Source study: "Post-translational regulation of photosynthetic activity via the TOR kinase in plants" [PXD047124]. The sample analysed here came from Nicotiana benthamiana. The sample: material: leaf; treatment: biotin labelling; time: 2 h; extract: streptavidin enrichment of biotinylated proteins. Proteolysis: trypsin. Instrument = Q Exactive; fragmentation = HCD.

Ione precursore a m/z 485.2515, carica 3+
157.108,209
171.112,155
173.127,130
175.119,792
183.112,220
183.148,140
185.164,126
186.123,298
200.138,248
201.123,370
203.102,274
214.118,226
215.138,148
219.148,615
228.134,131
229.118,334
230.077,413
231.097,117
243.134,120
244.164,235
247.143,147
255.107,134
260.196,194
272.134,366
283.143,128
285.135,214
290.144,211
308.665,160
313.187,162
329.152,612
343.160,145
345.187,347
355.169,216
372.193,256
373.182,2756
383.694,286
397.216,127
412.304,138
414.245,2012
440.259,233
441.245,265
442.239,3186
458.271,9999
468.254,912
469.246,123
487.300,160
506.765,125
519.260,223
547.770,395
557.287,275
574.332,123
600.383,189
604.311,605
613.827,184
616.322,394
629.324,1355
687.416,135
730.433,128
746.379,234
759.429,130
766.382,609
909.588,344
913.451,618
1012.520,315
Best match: IDNVVFHPIEDR 0.99
Modified residues: none | Elemental formula: C65H100N18O20 | Cleavages seen: 8 of 11 | Precursor neutral mass: 1452.733 Da | Order taken from the database: I1-D2, P8-E10
Explained peaks:
157.108,209 (y1-H2O)
171.112,155 (?)
173.127,130 (?)
175.119,792 (y1)
183.112,220 (?)
183.148,140 (?)
185.164,126 (?)
186.123,298 (?)
200.138,248 (?)
201.123,370 (a2)
203.102,274 (?)
214.118,226 (?)
215.138,148 (?)
219.148,615 (?)
228.134,131 (?)
229.118,334 (b2)
230.077,413 (?)
231.097,117 (?)
243.134,120 (?)
244.164,235 (?)
247.143,147 (?)
255.107,134 (?)
260.196,194 (?)
272.134,366 (y2-H2O)
283.143,128 (?)
285.135,214 (?)
290.144,211 (y2)
308.665,160 (?)
313.187,162 (?)
329.152,612 (?)
343.160,145 (b3)
345.187,347 (?)
355.169,216 (?)
372.193,256 (?)
373.182,2756 (?)
383.694,286 (y6²⁺)
397.216,127 (?)
412.304,138 (?)
414.245,2012 (?)
440.259,233 (?)
441.245,265 (?)
442.239,3186 (?)
458.271,9999 (?)
468.254,912 (?)
469.246,123 (?)
487.300,160 (?)
506.765,125 (y8²⁺)
519.260,223 (?)
547.770,395 (?)
557.287,275 (?)
574.332,123 (?)
600.383,189 (?)
604.311,605 (y10-H2O²⁺)
613.827,184 (?)
616.322,394 (?)
629.324,1355 (y5)
687.416,135 (?)
730.433,128 (?)
746.379,234 (?)
759.429,130 (?)
766.382,609 (y6)
909.588,344 (?)
913.451,618 (y7)
1012.520,315 (y8)